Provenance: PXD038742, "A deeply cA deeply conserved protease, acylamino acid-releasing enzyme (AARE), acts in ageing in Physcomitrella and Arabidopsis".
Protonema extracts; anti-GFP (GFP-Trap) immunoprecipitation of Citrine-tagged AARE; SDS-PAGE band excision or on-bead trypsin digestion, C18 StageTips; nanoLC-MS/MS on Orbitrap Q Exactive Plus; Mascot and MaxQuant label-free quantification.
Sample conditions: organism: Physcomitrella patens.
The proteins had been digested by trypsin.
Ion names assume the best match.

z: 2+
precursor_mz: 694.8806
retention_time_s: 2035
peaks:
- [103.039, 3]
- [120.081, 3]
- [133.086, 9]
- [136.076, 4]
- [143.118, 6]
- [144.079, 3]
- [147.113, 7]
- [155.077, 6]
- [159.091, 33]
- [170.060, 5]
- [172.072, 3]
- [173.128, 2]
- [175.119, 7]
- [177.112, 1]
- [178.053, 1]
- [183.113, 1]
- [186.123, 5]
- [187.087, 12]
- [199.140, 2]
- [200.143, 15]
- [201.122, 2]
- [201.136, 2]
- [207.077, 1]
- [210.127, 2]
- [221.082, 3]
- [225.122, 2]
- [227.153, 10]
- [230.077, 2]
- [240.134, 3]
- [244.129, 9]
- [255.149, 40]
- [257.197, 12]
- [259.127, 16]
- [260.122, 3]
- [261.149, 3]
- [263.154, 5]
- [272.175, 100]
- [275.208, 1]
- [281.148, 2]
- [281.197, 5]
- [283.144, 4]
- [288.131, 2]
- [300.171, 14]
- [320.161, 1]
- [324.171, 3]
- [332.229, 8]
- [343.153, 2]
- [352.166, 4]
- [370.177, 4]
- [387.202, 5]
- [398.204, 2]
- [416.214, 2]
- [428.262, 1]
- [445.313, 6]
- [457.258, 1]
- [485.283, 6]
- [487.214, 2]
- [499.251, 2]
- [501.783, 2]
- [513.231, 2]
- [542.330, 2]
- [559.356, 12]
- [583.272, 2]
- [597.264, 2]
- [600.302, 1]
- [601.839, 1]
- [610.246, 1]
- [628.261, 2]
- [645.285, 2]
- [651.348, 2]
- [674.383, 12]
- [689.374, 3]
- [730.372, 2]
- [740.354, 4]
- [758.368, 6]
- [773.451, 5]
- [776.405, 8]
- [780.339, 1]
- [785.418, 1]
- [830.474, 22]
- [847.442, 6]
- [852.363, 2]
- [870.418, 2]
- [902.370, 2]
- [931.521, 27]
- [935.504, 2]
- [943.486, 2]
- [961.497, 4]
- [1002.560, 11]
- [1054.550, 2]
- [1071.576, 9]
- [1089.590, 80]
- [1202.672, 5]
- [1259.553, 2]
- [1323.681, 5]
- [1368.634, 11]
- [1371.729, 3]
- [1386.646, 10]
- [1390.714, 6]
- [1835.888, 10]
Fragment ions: y1 = 147.113, imm. W = 159.091, internal IS-CO = 173.128, internal IS-H2O = 183.113, internal GK = 186.123, internal IS = 201.122, internal DN = 230.077, y2-H2O = 257.197, internal SAT = 260.122, a2 = 272.175, y2 = 275.208, b2 = 300.171, y3 = 332.229, b3 = 387.202, y4 = 445.313, y9-H2O²⁺ = 457.258, y10²⁺ = 501.783, y5-NH3 = 542.330, y5 = 559.356, y12²⁺ = 601.839, y6 = 674.383, y7 = 773.451, y8 = 830.474, y9 = 931.521, y10 = 1002.560, y11-H2O = 1071.576, y11 = 1089.590, y12 = 1202.672
Leading candidate: WISATGVDNIGKK
Confidence: high
Formula: C62H101N17O19 | Precursor error: +0.5 ppm | Intensity explained: 54% | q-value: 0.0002 | Protein: Ribulose bisphosphate carboxylase/oxygenase activase, chloroplastic (LOC112292188, A0A2K1JCZ6) | Location: 362-374 | Precursor neutral mass: 1387.747 Da